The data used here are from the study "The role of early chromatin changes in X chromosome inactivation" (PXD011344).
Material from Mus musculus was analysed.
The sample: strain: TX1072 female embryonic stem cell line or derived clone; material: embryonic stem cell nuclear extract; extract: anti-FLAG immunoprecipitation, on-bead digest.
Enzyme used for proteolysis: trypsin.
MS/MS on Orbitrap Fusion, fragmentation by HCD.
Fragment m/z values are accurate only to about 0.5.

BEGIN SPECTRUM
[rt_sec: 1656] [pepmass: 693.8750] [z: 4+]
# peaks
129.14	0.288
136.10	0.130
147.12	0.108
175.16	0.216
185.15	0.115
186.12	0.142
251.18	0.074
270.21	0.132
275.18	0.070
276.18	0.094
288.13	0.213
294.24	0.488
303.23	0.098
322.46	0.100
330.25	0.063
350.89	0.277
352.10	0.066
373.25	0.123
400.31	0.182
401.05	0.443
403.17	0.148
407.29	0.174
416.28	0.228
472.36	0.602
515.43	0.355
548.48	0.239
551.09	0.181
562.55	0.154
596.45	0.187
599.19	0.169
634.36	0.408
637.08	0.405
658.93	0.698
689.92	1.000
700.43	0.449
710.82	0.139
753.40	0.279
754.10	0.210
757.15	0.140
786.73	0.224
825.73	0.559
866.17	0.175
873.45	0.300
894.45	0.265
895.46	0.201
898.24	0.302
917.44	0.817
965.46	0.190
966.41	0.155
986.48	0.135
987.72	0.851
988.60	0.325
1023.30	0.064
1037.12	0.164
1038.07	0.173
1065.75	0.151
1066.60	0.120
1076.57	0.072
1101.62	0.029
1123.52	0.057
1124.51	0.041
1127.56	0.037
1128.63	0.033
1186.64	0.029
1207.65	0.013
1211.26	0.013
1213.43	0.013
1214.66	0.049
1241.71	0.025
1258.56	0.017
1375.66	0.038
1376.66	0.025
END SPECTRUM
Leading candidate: LDRETEELHHDRVTLEVGKVIQR
Certainty: 99%
Chemical formula: C118H198N38O39
Monoisotopic mass: 2771.4678 Da
Mass error: +1.1 ppm
Explained intensity: 44%
Bond coverage: 13 of 22
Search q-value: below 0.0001
Source protein: Endothelial differentiation-related factor 1 (Edf1, Q9JMG1)
Location: 61-83
Observed mass: 2771.471 Da
Annotation:
ion	m/z
y1	175.16
y2	303.23
y3	416.28
y4	515.43
y5(2+)	322.46
y6	700.43
y6(2+)	350.89
y7(2+)	400.31
y11	1241.71
y13(2+)	757.15
y14(2+)	825.73
y14(3+)	551.09
y15(2+)	894.45
y15(3+)	596.45
y16(3+)	634.36
b7	873.45
b8	986.48
b9	1123.52
b9(2+)	562.55
b11	1375.66
b16(2+)	987.72
b16(3+)	658.93
b17(2+)	1037.12
b18(2+)	1065.75
b18(3+)	710.82
b20(3+)	786.73
b9 M+1	1124.51
b11 M+1	1376.66